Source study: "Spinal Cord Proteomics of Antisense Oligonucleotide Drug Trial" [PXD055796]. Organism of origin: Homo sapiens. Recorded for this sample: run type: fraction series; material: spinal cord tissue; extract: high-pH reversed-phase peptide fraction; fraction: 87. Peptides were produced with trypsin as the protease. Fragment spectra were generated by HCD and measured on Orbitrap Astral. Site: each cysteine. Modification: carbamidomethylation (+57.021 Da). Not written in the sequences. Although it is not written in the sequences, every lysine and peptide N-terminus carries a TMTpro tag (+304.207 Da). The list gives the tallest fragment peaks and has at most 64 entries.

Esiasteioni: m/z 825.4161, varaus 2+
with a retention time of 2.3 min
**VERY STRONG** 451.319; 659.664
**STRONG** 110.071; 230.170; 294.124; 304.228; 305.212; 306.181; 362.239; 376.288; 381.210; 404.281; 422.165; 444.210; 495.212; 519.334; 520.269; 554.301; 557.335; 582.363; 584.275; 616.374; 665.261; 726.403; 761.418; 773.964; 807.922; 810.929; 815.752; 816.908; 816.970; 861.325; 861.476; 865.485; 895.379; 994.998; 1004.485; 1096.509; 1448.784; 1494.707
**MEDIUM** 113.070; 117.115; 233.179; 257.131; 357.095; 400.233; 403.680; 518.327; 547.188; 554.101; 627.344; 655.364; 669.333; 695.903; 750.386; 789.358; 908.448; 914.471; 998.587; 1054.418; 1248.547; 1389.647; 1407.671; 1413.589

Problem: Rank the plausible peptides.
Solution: VNQDM[Oxidation]CMK, probability 99%

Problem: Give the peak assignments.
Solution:
305.212 whole tag
376.288 a1+
404.281 b1+
451.319 y1+
518.327 b2+
582.363 y2+
761.418 b4+
816.908 p-NH3++
908.448 b5+
1004.485 b6-CH4SO+

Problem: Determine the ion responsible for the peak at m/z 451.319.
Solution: The ion observed at m/z 451.319 is y1+. It represents the last residue (K), charge 1+.

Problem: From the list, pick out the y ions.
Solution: y1 and y2.

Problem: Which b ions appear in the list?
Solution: b1, b2, b4 and b5.